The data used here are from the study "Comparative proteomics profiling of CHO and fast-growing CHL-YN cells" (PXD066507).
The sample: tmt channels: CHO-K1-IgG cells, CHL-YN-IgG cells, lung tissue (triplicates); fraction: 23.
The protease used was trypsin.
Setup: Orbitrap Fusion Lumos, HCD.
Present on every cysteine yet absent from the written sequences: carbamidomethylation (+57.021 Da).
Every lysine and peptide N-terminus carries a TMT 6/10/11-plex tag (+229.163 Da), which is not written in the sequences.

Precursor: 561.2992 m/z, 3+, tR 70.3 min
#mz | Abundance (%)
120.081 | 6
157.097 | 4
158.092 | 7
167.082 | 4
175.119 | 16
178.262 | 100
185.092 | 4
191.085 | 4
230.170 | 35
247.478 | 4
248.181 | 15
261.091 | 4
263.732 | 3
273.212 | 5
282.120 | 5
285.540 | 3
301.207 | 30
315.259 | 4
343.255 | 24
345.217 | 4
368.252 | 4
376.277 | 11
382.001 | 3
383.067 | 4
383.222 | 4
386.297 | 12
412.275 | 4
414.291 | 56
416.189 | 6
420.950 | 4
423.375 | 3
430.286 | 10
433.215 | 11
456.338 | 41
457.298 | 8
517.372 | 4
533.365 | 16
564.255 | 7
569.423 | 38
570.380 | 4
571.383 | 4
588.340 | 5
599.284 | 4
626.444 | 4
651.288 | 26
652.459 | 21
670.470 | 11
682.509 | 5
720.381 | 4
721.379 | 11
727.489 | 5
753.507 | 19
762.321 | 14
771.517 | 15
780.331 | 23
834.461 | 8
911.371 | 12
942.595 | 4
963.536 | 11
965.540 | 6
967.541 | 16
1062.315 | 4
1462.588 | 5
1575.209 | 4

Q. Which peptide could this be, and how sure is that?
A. LLLTTMESMNSGR
Reliability: secure, 99%
Other possibilities: -

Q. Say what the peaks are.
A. y(1)-17 = 158.092 | y(1) = 175.119 | cleaved tag = 230.170 | a(1) = 315.259 | b(1) = 343.255 | y(4)-17 = 416.189 | y(4) = 433.215 | b(2) = 456.338 | y(5) = 564.255 | b(3) = 569.423 | y(6) = 651.288 | b(4)-18 = 652.459 | b(4) = 670.470 | b(5)-18 = 753.507 | y(7)-18 = 762.321 | b(5) = 771.517 | y(7) = 780.331 | y(8) = 911.371